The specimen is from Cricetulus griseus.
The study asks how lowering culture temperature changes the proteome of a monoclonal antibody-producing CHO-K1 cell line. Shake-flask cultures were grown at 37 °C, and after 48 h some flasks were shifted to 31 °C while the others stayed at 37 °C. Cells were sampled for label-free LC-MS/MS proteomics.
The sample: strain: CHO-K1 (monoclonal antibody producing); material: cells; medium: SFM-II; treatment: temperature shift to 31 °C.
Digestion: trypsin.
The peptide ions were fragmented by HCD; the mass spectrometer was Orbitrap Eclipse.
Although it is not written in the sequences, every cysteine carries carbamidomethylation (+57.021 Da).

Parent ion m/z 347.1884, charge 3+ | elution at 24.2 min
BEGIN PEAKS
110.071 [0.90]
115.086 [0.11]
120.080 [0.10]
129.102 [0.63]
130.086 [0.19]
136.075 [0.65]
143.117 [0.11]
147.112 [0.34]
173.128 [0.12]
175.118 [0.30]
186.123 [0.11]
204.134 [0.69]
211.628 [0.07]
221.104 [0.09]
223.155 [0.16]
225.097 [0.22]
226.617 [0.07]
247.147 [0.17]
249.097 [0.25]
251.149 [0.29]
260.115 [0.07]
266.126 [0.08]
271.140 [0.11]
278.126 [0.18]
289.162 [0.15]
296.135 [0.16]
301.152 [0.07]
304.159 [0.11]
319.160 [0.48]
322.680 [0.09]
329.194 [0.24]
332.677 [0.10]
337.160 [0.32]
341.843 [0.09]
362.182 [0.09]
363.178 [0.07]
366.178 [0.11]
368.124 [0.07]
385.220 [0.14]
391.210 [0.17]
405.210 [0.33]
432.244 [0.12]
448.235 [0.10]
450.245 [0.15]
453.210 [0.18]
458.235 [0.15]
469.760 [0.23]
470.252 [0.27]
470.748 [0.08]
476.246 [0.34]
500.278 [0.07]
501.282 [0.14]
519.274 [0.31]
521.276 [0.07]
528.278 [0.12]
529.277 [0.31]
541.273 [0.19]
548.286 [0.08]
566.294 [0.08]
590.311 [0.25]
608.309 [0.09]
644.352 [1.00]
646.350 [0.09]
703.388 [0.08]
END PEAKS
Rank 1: AQHIASIDGK
Chance of being right: 0.99
Close rivals: none close
Explained intensity: 39%
Precursor neutral mass: 1038.543 Da
Residues the ladder does not order: A1-H3
What each peak is:
y1: 147.112
y2: 204.134
y3: 319.160
y4: 432.244
y5: 519.274
y6: 590.311
y7: 703.388
b3: 337.160
b4: 450.245
b5: 521.276
b6: 608.309
y1-H2O: 129.102
y1-NH3: 130.086
y2-H2O: 186.123
y3-H2O: 301.152
y9-NH3^2: 476.246
imm. H: 110.071